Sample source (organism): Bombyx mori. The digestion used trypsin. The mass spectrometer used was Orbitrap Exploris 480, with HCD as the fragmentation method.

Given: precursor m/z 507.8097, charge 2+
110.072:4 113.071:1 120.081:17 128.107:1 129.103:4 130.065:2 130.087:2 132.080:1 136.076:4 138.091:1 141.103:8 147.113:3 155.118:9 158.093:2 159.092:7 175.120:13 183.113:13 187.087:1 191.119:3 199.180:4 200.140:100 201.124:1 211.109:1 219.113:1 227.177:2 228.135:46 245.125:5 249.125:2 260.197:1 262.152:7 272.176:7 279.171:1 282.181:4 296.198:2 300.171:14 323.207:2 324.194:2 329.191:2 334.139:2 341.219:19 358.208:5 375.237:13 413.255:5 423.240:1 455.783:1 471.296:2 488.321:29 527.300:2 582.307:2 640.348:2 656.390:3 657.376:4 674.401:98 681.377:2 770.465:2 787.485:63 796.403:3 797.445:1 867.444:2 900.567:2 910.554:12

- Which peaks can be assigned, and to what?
  158.093: y1-NH3; 159.092: immonium W; 175.120: y1; 183.113: int. LS-H2O; 199.180: int. LI-CO; 200.140: a2; 201.124: int. LS; 211.109: b2-NH3; 227.177: int. LI; 228.135: b2; 245.125: y2-NH3; 262.152: y2; 272.176: int. IW-CO; 300.171: int. IW; 323.207: b3-H2O; 324.194: b3-NH3; 329.191: y5-NH3++; 341.219: b3; 358.208: y3-NH3; 375.237: y3; 413.255: int. LIW; 471.296: y4-NH3; 488.321: y4; 527.300: b4; 656.390: y5-H2O; 657.376: y5-NH3; 674.401: y5; 770.465: y6-NH3; 787.485: y6; 900.567: y7

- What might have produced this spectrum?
  NLIWLLSR
Reliability: very high